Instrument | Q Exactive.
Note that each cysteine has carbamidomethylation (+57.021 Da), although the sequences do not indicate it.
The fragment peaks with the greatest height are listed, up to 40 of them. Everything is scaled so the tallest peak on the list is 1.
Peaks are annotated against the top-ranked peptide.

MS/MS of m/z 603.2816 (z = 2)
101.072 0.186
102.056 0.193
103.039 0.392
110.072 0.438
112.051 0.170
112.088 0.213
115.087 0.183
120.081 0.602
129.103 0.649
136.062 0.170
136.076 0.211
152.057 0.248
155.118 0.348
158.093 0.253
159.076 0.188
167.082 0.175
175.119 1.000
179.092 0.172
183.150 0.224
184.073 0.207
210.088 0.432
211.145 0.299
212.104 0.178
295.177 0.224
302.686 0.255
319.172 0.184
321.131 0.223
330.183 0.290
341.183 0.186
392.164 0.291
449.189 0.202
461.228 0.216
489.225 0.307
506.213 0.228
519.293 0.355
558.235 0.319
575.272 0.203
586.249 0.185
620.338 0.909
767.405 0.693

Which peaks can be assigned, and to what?
112.088 imm R-NH3
120.081 imm F
158.093 y1-NH3
159.076 b2
175.119 y1
319.172 y3
341.183 b4-H3PO4
519.293 y5
620.338 y6
767.405 y7

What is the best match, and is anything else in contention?
  GTS[+79.9663]LFTSISGR - 90%
  GT[+79.9663]SLFTSISGR - 10%